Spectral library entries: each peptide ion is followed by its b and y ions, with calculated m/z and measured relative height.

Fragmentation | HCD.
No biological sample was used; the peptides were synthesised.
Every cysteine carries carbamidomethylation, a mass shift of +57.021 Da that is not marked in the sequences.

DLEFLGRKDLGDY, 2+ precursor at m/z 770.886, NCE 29
182.081	139	y1
229.118	837	b2
297.108	93	y2
354.130	46	y3
358.161	790	b3
462.233	46	y8(2+)
467.214	70	y4
505.229	256	b4
518.775	139	y9(2+)
537.783	232	b9(2+)
592.309	441	y10(2+)
594.325	163	b10(2+)
622.835	163	b11(2+)
656.830	441	y11(2+)
680.349	999	b12(2+)
710.336	46	y6
713.372	372	y12(2+)
831.436	93	b7
866.437	70	y7
923.458	511	y8
959.531	163	b8
1036.542	488	y9
1074.558	209	b9
1183.611	465	y10
1244.663	46	b11
1312.653	232	y11

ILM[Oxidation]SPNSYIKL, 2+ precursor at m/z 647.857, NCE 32
132.102	40	y1
227.175	519	b2
260.197	569	y2
373.281	100	y3
374.211	270	b3
417.740	60	y7(2+)
461.243	70	b4
534.773	110	y9(2+)
536.344	50	y4
582.310	70	b10(2+)
591.315	130	y10(2+)
623.376	90	y5
672.339	30	b6
737.419	60	y6
759.371	30	b7
834.472	659	y7
921.504	929	y8
1035.518	60	b9
1068.539	999	y9
1181.623	180	y10

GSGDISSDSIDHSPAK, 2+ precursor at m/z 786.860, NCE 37
145.061	410	b2
147.113	200	y1
202.082	80	b3
218.150	110	y2
315.203	509	y3
317.109	999	b4
402.235	290	y4
430.193	140	b5
539.294	390	y5
572.267	150	y11(2+)
654.321	170	y6
767.405	80	y7
854.437	220	y8
969.464	110	y9
1056.496	300	y10
1143.528	719	y11
1256.612	70	y12

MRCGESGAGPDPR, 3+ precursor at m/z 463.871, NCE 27
175.119	40	y1
242.629	210	y4(2+)
271.140	170	y5(2+)
272.172	999	y2
288.149	20	b2
306.659	20	y6(2+)
317.625	10	b5(2+)
361.141	20	b6(2+)
387.199	30	y3
389.652	60	b7(2+)
425.171	60	b8(2+)
453.681	30	b9(2+)
484.251	130	y4
505.201	30	b4
541.273	300	y5
612.310	70	y6
634.244	120	b5
669.331	60	y7
721.276	60	b6
756.363	40	y8
778.297	210	b7
849.334	140	b8
906.356	90	b9

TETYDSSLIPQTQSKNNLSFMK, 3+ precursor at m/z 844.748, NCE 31
147.113	70	y1
231.098	579	b2
278.153	70	y2
332.145	190	b3
425.222	50	y3
512.254	70	y4
610.235	30	b5
625.338	10	y5
713.361	30	y12(2+)
739.381	30	y6
761.888	999	y13(2+)
818.430	170	y14(2+)
853.424	60	y7
874.972	40	y15(2+)
918.488	60	y16(2+)
962.004	90	y17(2+)
981.519	30	y8
1010.995	20	b18(2+)
1019.517	110	y18(2+)
1054.511	10	b19(2+)
1068.551	70	y9
1101.049	40	y19(2+)
1151.573	50	y20(2+)
1196.609	30	y10
1297.657	90	y11
1425.715	20	y12
1522.768	440	y13
1635.852	20	y14

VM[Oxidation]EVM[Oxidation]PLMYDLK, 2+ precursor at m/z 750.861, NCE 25
147.113	80	y1
247.111	539	b2
260.197	160	y2
375.224	140	y3
376.154	559	b3
475.222	430	b4
513.754	20	y8(2+)
538.287	290	y4
563.288	10	y9(2+)
622.258	360	b5
627.809	20	y10(2+)
669.328	240	y5
701.327	380	y11(2+)
782.412	30	y6
832.394	80	b7
879.464	999	y7
963.435	120	b8
1026.500	699	y8
1125.568	280	y9
1241.525	60	b10
1254.611	689	y10
1354.609	30	b11

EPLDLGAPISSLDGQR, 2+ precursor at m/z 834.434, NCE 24
175.119	20	y1
360.199	70	y3
455.214	30	b4
475.226	40	y4
486.759	40	y9(2+)
568.298	80	b5
588.310	20	y5
625.319	30	b6
664.844	10	y13(2+)
675.342	40	y6
696.356	160	b7
721.386	10	y14(2+)
762.374	130	y7
769.912	40	y15(2+)
875.458	20	y8
906.493	10	b9
972.511	999	y9
1043.548	120	y10
1100.569	440	y11
1213.654	90	y12
1308.668	20	b13
1328.680	70	y13
1441.765	20	y14

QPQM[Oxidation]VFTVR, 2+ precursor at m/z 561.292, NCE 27
175.119	260	y1
226.119	10	b2
274.187	190	y2
354.177	20	b3
375.235	549	y3
448.737	180	y7(2+)
497.263	180	y8(2+)
522.303	999	y4
621.372	420	y5
768.407	250	y6
896.466	250	y7

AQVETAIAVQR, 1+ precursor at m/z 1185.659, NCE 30
175.119	779	y1
200.103	180	b2
299.171	170	b3
303.178	180	y2
402.246	140	y3
428.214	100	b4
473.283	180	y4
529.262	160	b5
586.367	120	y5
600.299	679	b6
657.404	160	y6
713.383	410	b7
758.452	999	y7
784.420	450	b8
883.488	220	b9
887.495	80	y8

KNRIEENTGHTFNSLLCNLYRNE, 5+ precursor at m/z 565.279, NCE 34
148.060	140	y1
262.103	40	y2
291.138	20	y4(2+)
347.680	20	y5(2+)
348.181	10	b9(3+)
385.711	10	b6(2+)
393.867	20	b10(3+)
418.204	240	y3
427.550	40	b11(3+)
476.572	50	b12(3+)
484.716	30	y7(2+)
514.587	340	b13(3+)
543.597	739	b14(3+)
581.268	999	y4
590.297	80	b10(2+)
618.987	10	b16(3+)
640.821	90	b11(2+)
641.316	60	y10(2+)
694.352	190	y5
714.355	70	b12(2+)
771.376	140	b13(2+)
771.872	120	y12(2+)
808.395	220	y6
814.892	340	b14(2+)
854.427	20	b21(3+)
871.434	250	b15(2+)
927.977	90	b16(2+)
968.425	70	y7

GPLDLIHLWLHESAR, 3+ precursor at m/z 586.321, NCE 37
155.081	669	b2
175.119	110	y1
246.156	20	y2
268.166	70	b3
300.148	130	y5(2+)
333.188	180	y3
356.690	50	y6(2+)
383.193	150	b4
449.730	50	y7(2+)
462.231	240	y4
496.277	40	b5
506.272	70	y8(2+)
574.802	500	y9(2+)
599.290	460	y5
631.344	110	y10(2+)
687.886	70	y11(2+)
712.374	450	y6
745.399	200	y12(2+)
746.420	40	b7
801.941	150	y13(2+)
859.504	20	b8
898.453	999	y7
1011.537	659	y8
1045.583	20	b9
1148.596	350	y9
1261.680	20	y10

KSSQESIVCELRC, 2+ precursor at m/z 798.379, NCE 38
179.048	515	y1
216.134	203	b2
303.166	78	b3
324.153	31	b6(2+)
335.150	219	y2
448.234	687	y3
560.267	62	b5
577.276	203	y4
647.299	47	b6
737.307	687	y5
760.384	78	b7
836.375	812	y6
859.452	62	b8
949.459	359	y7
1019.483	31	b9
1036.491	999	y8
1148.525	78	b10
1165.534	578	y9
1293.593	187	y10
1380.625	531	y11
1467.657	702	y12

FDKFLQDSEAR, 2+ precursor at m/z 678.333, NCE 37
175.119	270	y1
246.156	549	y2
263.103	90	b2
375.199	50	y3
391.198	190	b3
462.231	699	y4
538.266	340	b4
547.285	100	y9(2+)
577.258	330	y5
604.799	30	y10(2+)
651.350	40	b5
705.316	589	y6
818.400	999	y7
965.469	829	y8
1093.564	90	y9
1208.591	30	y10